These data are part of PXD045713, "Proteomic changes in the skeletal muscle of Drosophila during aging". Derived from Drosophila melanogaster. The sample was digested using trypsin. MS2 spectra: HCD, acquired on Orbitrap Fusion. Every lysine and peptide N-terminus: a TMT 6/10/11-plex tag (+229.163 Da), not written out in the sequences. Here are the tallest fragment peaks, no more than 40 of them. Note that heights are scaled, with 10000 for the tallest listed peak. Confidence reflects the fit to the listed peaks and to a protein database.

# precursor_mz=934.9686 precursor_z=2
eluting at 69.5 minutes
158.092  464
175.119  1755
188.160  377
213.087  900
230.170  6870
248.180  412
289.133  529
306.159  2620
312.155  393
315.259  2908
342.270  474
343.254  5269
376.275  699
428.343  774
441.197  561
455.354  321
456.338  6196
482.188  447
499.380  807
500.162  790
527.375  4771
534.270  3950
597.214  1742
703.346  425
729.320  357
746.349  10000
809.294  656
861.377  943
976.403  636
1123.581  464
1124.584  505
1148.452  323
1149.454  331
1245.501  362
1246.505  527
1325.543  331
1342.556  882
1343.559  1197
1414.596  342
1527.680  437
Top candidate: ILAPPGDDDPDVEMR
Confidence: firm, 99%
Modifications: only the fixed ones; Elemental formula: C77[13C]4H130N19[15N]O28S; Protein: GH09980p (pot, Q9VYS2); Residues the ladder does not order: G6-D7, P10-D11, V12-E13
Peak annotations: 746.349 (y6) | 230.170 (intact tag) | 456.338 (b2) | 343.254 (b1) | 527.375 (b3) | 534.270 (y4) | 315.259 (a1) | 306.159 (y2) | 175.119 (y1) | 597.214 (int PPGDDD) | 1343.559 (y12 M+1) | 861.377 (y7) | 213.087 (int DP) | 1342.556 (y12) | 499.380 (a3) | 500.162 (int PGDDD) | 428.343 (a2) | 976.403 (y8) | 441.197 (int PDVE) | 289.133 (y2-NH3) | 1246.505 (y11 M+1) | 1124.584 (b9 M+1) | 158.092 (y1-NH3) | 1123.581 (b9) | 482.188 (int PPGDD) | 312.155 (int PDV) | 1245.501 (y11) | 729.320 (y6-NH3) | 1149.454 (y10 M+1) | 1148.452 (y10)